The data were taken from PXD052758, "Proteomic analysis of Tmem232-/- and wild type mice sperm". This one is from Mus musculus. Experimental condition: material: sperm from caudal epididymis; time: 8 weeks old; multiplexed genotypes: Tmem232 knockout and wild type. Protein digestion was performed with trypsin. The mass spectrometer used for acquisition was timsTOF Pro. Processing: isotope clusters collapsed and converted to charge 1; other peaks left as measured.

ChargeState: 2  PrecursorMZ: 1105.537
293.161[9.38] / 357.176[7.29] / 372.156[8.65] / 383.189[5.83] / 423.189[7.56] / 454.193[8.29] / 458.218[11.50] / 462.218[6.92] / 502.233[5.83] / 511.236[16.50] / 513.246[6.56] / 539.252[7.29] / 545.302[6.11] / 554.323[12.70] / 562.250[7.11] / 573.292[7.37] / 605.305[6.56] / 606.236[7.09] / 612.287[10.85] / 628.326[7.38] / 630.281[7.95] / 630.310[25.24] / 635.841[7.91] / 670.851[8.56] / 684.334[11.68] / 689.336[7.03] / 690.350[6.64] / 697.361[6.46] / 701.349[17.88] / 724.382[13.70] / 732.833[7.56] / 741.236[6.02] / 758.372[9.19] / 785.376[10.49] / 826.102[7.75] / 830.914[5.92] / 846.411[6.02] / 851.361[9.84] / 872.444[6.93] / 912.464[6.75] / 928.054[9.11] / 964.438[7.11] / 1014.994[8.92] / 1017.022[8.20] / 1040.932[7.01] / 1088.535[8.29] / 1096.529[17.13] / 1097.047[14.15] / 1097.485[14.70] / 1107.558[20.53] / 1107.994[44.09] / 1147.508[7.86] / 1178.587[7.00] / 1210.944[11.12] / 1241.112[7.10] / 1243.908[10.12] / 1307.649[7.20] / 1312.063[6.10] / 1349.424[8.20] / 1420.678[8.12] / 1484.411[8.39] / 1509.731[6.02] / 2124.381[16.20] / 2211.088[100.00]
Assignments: y6 724.382; y10 1178.587; y11 1307.649; y13 1509.731; b3 357.176; b4 458.218; b6 630.310; b7 701.349; b11 1147.508; b8-17 785.376; precursor-18^2 1096.529
Sequence: LQDTATATTEDPELMAFLSR
Certainty: 90%
Chemical formula: C94H152N24O35S
Matched intensity: 18%
Bond coverage: 8 of 19
Protein match: GDP-fucose protein O-fucosyltransferase 4 (Fut11, Q8BHC9)
Protein's organism: Mus musculus
Observed mass: 2209.059 Da